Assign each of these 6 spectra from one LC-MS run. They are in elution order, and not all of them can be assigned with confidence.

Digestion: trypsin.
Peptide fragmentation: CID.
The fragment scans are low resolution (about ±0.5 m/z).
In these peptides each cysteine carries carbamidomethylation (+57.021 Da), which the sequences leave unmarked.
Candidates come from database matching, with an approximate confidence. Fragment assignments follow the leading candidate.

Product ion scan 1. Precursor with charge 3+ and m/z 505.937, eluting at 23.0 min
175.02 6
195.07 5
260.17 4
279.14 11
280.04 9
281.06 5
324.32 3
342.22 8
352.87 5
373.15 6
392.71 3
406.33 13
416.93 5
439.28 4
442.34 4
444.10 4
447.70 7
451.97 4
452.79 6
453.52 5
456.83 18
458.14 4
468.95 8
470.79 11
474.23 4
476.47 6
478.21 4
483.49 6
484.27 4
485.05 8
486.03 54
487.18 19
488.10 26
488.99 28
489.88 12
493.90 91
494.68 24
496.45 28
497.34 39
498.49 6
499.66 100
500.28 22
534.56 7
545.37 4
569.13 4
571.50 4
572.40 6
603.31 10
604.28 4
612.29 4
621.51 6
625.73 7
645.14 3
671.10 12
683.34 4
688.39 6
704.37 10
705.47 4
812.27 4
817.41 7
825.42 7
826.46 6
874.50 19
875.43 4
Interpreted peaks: {"499.66": "precursor-H2O^3", "488.10": "y9^2", "456.83": "b9^2", "406.33": "b8^2", "671.10": "b13^2", "704.37": "y6", "603.31": "y5", "342.22": "b7^2", "175.02": "y1", "416.93": "y7^2", "683.34": "b7", "604.28": "y5+i", "612.29": "b6", "705.47": "y6+i"}
Hits:
- SREPAAAQTTEVVR picked at isotope +1 0.99
Modifications: none

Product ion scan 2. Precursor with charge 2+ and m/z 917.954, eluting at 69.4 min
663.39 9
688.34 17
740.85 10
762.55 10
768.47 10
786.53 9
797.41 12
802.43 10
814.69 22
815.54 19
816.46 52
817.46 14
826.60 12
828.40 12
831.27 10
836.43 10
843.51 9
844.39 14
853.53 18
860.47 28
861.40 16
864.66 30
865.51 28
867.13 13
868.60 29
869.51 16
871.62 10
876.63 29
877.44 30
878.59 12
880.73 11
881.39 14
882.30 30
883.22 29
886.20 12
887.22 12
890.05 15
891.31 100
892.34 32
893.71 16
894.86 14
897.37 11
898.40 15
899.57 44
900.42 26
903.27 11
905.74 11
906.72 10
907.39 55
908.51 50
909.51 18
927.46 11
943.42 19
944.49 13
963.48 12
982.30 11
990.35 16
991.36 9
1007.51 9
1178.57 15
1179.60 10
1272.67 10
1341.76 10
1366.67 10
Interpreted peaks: no assignments
Hits: unassigned

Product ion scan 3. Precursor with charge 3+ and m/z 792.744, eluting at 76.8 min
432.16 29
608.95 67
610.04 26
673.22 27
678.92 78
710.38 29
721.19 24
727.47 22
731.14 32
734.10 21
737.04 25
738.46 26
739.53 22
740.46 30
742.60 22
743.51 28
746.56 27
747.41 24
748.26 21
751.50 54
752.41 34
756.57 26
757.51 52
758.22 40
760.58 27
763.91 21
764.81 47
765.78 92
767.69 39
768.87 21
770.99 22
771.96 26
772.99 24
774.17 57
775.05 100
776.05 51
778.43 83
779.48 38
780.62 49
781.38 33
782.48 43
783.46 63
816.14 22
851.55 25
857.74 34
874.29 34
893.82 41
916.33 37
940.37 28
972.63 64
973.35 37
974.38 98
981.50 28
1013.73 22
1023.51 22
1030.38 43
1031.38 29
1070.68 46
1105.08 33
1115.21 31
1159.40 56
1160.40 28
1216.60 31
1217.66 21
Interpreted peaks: {"778.43": "y7", "608.95": "y11^2", "972.63": "b18^2", "1159.40": "b11", "751.50": "y14^2", "1070.68": "b20-H2O^2", "1030.38": "b10", "779.48": "y7+i", "874.29": "b8", "1115.21": "b21^2", "1216.60": "y11", "432.16": "y4", "1031.38": "b10+i", "981.50": "y18^2", "1160.40": "b11+i", "673.22": "y12^2", "851.55": "y16^2", "816.14": "y15^2", "1217.66": "y11+i"}
Hits:
- VVESMQAEGVEPDLLFQATIAK picked at isotope +1 0.90
Modifications: none

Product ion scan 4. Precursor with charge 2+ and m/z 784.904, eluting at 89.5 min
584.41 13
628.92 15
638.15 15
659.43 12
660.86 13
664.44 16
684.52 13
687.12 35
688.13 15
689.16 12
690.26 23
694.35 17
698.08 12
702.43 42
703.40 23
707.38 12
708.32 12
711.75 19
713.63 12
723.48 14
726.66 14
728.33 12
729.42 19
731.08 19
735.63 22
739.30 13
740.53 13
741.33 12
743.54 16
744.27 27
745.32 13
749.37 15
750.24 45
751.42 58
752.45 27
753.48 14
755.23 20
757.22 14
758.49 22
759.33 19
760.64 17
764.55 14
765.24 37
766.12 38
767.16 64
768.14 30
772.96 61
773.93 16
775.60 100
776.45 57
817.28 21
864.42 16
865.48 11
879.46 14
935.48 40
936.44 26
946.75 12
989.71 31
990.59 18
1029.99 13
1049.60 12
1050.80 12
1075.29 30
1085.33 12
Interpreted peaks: {"775.60": "precursor-H2O^2", "751.42": "y6", "935.48": "y8", "752.45": "y6+i", "936.44": "y8+i", "817.28": "b7", "864.42": "y7", "638.15": "y5"}
Hits:
- QDEFIAILQEFSK picked at isotope +1 0.30

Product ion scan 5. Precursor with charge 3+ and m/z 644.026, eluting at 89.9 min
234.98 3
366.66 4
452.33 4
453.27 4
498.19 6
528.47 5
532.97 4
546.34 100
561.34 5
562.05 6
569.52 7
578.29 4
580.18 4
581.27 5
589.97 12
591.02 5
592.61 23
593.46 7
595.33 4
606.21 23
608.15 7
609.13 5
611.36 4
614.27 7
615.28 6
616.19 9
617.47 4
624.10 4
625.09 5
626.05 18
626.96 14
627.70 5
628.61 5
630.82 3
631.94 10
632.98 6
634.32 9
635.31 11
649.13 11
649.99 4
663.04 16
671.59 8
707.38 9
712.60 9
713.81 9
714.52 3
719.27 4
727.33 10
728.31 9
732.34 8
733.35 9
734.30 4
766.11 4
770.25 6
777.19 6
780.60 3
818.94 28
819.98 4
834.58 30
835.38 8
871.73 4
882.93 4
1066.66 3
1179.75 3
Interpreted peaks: {"546.34": "y14^3", "818.94": "y14^2", "592.61": "y10^2", "589.97": "b10-H2O^2", "649.13": "y11^2", "727.33": "b6-H2O", "707.38": "b12-NH3^2 or b12-H2O^2", "732.34": "y6", "671.59": "b11-H2O^2", "614.27": "b5-H2O", "498.19": "y4", "528.47": "y9^2"}
Hits:
- EYPLELKPLLYAFGFK picked at isotope +2 0.99
Modifications: none

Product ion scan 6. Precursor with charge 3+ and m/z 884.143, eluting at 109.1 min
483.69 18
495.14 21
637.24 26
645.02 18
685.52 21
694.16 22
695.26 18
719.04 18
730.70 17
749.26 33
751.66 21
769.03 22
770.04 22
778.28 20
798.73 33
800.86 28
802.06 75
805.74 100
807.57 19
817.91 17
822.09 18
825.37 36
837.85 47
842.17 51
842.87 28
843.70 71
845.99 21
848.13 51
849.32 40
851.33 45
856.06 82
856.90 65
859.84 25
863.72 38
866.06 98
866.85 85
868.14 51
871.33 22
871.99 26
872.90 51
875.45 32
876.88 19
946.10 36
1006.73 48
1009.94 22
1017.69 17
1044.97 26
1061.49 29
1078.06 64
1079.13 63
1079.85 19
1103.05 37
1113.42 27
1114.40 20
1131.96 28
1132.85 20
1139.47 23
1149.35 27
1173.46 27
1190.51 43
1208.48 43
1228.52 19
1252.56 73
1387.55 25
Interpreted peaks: {"856.06": "b16-H2O^2", "1252.56": "b23^2", "1078.06": "b20^2", "1208.48": "y22^2", "1103.05": "y20^2", "1173.46": "b11", "1149.35": "y10", "1387.55": "b13", "694.16": "y6 or b13^2", "1009.94": "y18^2", "845.99": "y15^2", "685.52": "b13-H2O^2", "495.14": "y4"}
Hits:
- AYPLADSQLTITILDLVQQAANYK picked at isotope +1 0.75